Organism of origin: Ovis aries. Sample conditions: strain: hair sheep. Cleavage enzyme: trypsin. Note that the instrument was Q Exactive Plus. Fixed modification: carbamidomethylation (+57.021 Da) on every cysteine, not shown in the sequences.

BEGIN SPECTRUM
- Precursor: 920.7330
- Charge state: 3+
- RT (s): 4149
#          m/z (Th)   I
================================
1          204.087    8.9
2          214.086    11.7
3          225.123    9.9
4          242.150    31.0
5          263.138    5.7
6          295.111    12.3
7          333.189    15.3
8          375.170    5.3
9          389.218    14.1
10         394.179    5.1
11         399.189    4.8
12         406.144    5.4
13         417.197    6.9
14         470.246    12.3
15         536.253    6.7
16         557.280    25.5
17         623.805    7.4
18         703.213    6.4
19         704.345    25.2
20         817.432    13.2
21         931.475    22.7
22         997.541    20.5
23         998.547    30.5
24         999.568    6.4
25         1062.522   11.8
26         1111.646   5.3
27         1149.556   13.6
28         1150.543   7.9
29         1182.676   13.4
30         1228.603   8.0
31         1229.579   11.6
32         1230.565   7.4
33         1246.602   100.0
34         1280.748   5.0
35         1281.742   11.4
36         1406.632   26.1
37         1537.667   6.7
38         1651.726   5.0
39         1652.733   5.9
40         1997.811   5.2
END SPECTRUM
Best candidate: LQFM[Oxidation]VQGCENMCPSMNLFSHGTR [0.99]
Elemental formula: C114H178N34O36S5; Matched intensity: 72%; Backbone bonds with an ion: 16 of 22; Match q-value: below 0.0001; Organism: Ovis aries
Ions assigned:
- 225.123: b2-NH3
- 242.150: b2
- 295.111: internal FM[Oxidation]
- 333.189: y3
- 375.170: internal M[Oxidation]VQ
- 389.218: b3
- 394.179: internal FM[Oxidation]V
- 470.246: y4
- 536.253: b4
- 557.280: y5
- 623.805: y11++
- 704.345: y6
- 817.432: y7
- 931.475: y8
- 1062.522: y9
- 1149.556: y10
- 1228.603: y11-H2O
- 1229.579: y11-NH3
- 1246.602: y11
- 1406.632: y12
- 1537.667: y13
- 1651.726: y14
- 1652.733: y14 isotope
- 1997.811: y17